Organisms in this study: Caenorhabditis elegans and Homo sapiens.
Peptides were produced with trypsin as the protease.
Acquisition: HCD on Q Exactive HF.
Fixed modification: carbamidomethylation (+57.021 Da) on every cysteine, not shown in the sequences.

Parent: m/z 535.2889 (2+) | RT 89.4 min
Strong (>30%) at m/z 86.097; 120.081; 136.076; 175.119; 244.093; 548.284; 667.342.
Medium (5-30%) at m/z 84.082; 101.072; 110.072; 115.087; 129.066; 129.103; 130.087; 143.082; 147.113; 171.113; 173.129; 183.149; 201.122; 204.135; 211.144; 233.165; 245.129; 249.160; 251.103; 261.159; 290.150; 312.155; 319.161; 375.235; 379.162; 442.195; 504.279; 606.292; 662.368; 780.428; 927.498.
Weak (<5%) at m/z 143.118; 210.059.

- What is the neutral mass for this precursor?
  1068.563 Da. Working: subtract the proton mass 1.00728 from the m/z, then multiply by 2.

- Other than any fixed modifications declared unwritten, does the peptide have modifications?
  Modifications to report: none.

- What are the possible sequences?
  AAFLYETVR (near certain)

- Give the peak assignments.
  - imm(L/I), 86.097
- a2, 115.087
- imm(F), 120.081
- imm(Y), 136.076
- b2, 143.082
- internal-TV-CO, 173.129
- y1, 175.119
- internal-TV, 201.122
- internal-FL-CO, 233.165
- internal-FL, 261.159
- b3, 290.150
- y3, 375.235
- y4, 504.279
- b5-H2O, 548.284
- y5, 667.342
- y6, 780.428
- y7, 927.498

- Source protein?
  Vitellogenin-6 (vit-6, P18948, Caenorhabditis elegans), residues 853 to 861.

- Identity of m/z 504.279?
  For m/z 504.279, the assignment is y4: the last 4 residues (ETVR), charge 1+.